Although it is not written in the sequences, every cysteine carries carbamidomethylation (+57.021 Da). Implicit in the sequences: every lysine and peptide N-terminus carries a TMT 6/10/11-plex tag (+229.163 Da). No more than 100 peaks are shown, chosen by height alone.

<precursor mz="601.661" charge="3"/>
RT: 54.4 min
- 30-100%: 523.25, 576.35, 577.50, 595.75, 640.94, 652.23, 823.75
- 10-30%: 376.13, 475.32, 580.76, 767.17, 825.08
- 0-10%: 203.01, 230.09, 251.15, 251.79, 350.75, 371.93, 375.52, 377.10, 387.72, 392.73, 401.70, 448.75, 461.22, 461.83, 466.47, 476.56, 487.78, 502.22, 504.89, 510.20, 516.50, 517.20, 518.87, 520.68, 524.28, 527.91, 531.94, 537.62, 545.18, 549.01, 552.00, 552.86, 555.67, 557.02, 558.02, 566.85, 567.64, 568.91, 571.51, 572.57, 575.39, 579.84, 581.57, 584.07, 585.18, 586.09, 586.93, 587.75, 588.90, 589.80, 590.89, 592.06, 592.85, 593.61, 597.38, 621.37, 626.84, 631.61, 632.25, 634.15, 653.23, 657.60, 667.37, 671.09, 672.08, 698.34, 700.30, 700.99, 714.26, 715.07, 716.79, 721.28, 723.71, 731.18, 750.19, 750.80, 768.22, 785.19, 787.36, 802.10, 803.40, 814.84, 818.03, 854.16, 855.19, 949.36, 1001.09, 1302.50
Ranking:
- RDTSLFSDEFK [confident, 99%]
Intensity explained: 49%
Bonds covered: 7 of 10
Protein match: Disintegrin and metalloproteinase domain-containing protein 10 (Adam10, O35598)
Species: Mus musculus
Precursor neutral mass: 1801.961 Da
Interpreted peaks: 576.35 b8++, 595.75 precursor-H2O+++, 640.94 b9++, 652.23 y3, 523.25 y2, 376.13 y1, 475.32 b6++, 767.17 y4, 714.26 b10++, 518.87 b7++, 854.16 y5, 653.23 y3 iso1, 524.28 y2 iso1, 377.10 y1 iso1, 401.70 b5++, 855.19 y5 iso1, 949.36 b6, 1302.50 y9, 768.22 y4 iso1

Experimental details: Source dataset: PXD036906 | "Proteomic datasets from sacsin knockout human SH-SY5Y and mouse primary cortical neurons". Organism of origin: Mus musculus. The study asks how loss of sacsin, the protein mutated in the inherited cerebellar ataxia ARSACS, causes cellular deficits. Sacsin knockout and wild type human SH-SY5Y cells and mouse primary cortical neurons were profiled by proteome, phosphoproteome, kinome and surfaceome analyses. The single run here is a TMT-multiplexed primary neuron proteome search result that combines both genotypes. Digestion enzyme: trypsin. Precursors were fragmented using CID. Expect fragment mass errors of up to 0.5 m/z.